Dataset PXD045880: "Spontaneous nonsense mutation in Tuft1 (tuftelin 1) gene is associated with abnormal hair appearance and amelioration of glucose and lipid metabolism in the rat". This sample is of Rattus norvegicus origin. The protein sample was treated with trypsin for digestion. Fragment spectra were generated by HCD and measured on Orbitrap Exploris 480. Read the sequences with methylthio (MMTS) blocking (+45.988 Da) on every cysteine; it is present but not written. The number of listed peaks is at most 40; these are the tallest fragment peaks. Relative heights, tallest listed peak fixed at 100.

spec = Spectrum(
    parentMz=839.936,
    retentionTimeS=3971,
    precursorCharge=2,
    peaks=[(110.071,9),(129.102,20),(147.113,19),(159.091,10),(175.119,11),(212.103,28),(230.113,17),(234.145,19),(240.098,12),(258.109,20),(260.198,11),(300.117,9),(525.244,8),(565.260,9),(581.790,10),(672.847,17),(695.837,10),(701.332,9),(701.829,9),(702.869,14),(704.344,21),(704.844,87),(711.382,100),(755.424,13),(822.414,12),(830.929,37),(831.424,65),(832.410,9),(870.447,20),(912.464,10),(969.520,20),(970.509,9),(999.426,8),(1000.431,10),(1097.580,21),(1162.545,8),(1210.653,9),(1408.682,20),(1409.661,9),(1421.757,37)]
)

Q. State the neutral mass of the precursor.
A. Take the m/z, subtract 1.00728, multiply what remains by 2, and you get 1677.857 Da.

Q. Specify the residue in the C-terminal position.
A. That is lysine (K).

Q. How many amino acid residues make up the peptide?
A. Residue count: 14.

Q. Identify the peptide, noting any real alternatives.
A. QEPNLQVDHMNLLK
Conf.: confident

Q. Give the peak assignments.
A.
y1	147.113
y2	260.198
y6	755.424
y7	870.447
y8	969.520
y9	1097.580
y10	1210.653
y12	1421.757
y12(2+)	711.382
b2	258.109
y1-H2O	129.102
y12-NH3(2+)	702.869
b2-H2O	240.098
b5-NH3	565.260
b12-H2O(2+)	701.332
b12-NH3(2+)	701.829
a2	230.113
p-H2O(2+)	830.929
p-NH3(2+)	831.424
int(PN)	212.103
immonium H	110.071

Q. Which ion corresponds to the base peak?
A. The peak at m/z 711.382 is y12(2+): the last 12 residues (PNLQVDHMNLLK), charge 2+.